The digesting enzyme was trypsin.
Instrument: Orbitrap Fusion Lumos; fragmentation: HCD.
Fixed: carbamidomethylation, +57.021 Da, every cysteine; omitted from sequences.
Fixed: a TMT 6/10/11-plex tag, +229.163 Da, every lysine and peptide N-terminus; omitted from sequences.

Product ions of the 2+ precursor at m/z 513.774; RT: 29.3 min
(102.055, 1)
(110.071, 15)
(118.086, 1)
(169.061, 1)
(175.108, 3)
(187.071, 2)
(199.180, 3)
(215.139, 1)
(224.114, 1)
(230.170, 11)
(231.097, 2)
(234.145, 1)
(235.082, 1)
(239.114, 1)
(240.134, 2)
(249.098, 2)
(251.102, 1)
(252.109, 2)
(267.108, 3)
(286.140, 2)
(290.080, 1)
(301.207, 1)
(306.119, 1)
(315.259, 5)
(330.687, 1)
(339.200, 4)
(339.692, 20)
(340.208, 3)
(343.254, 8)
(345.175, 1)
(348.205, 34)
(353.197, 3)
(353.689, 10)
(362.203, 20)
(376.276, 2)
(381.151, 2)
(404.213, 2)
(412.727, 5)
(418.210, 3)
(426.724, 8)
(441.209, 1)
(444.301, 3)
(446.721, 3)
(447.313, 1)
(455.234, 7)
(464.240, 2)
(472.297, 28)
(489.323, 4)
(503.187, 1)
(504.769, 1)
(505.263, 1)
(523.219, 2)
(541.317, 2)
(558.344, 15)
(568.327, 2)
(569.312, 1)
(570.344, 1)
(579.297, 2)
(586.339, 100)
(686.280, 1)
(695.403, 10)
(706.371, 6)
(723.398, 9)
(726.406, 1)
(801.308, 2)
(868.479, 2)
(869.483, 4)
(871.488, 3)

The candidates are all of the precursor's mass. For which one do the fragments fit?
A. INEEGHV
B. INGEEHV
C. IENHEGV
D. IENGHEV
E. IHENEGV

It is C, IENHEGV. Ion types: b and y; matched: 5 for A, 3 for B, 10 for C, 6 for D and 7 for E.

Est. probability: 98%
What each peak is:
102.055  Imm-E
110.071  Imm-H
118.086  y1
169.061  EG-H2O internal
175.108  y2
187.071  EG internal
224.114  NH-CO internal
230.170  whole tag
239.114  HE-CO internal
249.098  HE-H2O internal
252.109  NH internal
267.108  HE internal
286.140  y3-H2O
315.259  a1
343.254  b1
353.197  b4-H2O^2+
353.689  b4-NH3^2+
362.203  b4^2+
381.151  ENH internal
418.210  b5-NH3^2+
426.724  b5^2+
441.209  y4
444.301  a2
446.721  b6-NH3^2+
455.234  b6^2+
472.297  b2
504.769  parent-H2O^2+
505.263  parent-NH3^2+
558.344  a3
568.327  b3-H2O
569.312  b3-NH3
586.339  b3
695.403  a4
706.371  b4-NH3
723.398  b4